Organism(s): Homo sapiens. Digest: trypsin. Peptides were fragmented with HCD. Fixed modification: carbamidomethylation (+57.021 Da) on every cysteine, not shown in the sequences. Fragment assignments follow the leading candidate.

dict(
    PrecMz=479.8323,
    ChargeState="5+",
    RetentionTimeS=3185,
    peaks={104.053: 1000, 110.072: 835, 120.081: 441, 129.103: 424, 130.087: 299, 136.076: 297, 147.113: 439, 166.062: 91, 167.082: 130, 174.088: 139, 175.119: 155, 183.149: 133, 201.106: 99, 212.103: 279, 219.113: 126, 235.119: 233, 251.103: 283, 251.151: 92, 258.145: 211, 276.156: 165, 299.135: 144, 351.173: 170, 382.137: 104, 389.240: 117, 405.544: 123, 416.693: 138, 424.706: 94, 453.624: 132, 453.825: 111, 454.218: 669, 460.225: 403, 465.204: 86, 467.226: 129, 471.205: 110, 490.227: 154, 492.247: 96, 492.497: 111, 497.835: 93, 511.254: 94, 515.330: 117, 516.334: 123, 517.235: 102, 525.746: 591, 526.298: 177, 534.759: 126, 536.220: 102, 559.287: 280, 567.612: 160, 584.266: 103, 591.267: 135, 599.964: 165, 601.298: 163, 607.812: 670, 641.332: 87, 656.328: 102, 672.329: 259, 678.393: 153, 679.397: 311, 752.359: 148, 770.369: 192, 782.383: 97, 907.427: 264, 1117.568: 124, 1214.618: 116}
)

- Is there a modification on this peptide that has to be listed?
  Nope.

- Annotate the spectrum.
  147.113 y1 +K, 276.156 y2 +E, 389.240 y3 +L, 526.298 y4 +H, 641.332 y5 +D, 770.369 y6 +E, 907.427 y7 +H, 454.218 y7++, 1117.568 y9 +PI, 559.287 y9++, 1214.618 y10 +P, 607.812 y10++, 405.544 y10+++, 782.383 y13++ +FAM, 567.612 y14+++ +H, 599.964 y15+++ +P, 453.624 y20^5, 416.693 b8++, 490.227 b9++ +F, 525.746 b10++ +A, 591.267 b11++ +M, 129.103 y1-H2O, 130.087 y1-NH3, 258.145 y2-H2O, 752.359 y6-H2O, 517.235 b10-NH3++, 201.106 a2, 212.103 int PN, 219.113 int FA, 235.119 int PH, 251.151 int IH, 299.135 int PNS, 382.137 int HED, 467.226 int PNSPA, 584.266 int PHFAM, 104.053 imm. M, 110.072 imm. H, 120.081 imm. F, 453.825 y20^5 13C

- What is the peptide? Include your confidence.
  MPNSPAPHFAMPPIHEDHLEK
Match confidence: very strong, 99%